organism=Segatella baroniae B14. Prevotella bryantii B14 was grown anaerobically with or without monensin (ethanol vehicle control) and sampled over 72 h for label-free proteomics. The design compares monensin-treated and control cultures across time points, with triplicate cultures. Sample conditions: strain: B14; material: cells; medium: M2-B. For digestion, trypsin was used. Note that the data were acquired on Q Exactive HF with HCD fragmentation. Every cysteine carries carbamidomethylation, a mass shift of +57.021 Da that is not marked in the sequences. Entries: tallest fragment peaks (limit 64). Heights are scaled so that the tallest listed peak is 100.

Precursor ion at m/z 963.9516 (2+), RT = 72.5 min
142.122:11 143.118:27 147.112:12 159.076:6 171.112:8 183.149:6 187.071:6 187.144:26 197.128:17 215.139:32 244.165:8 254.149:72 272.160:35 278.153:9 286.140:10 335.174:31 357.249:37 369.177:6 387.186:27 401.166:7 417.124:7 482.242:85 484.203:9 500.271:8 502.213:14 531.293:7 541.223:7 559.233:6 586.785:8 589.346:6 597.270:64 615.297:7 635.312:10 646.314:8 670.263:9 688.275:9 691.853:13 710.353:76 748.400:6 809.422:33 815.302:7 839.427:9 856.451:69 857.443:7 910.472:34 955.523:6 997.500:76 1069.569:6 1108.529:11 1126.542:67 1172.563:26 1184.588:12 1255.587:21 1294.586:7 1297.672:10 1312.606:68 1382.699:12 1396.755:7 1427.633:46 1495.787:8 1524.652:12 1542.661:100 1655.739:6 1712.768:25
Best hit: ITGIDDGEESTVLDFGMK (99%)
Formula: C82H131N19O32S; Mass error: -2.2 ppm; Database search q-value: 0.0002; Protein match: Outer membrane protein beta-barrel domain-containing protein (PBR_1803, D8DUQ2); Protein positions: 114-131; Protein's organism: Segatella baroniae; Neutral mass: 1925.889 Da; Order not shown by the fragments: I1-T2
Ions assigned: y1 147.112, y2 278.153, y3 335.174, y4 482.242, y5 597.270, y6 710.353, y7 809.422, y8 910.472, y9 997.500, y10 1126.542, y11 1255.587, y12 1312.606, y13 1427.633, y14 1542.661, y15 1655.739, y16 1712.768, b2 215.139, b3 272.160, b5 500.271, b6 615.297, y10-18 1108.529, y12-18 1294.586, y14-18 1524.652, b2-18 197.128, b3-18 254.149, a2 187.144, a3 244.165, internal-GI-28 143.118, internal-TG 159.076, internal-GI 171.112, internal-GE 187.071, internal-GID 286.140, internal-TGID 387.186, internal-GIDD 401.166, internal-DDGE 417.124
Likely interfering peptide: IRGGSSLNASNDPLIVIDNVPIDNNGVK (3+), giving y6 646.314, y8 856.451, y9 955.523, b12 1172.563, y11 1184.588, y12 1297.672, b14 1382.699, b15 1495.787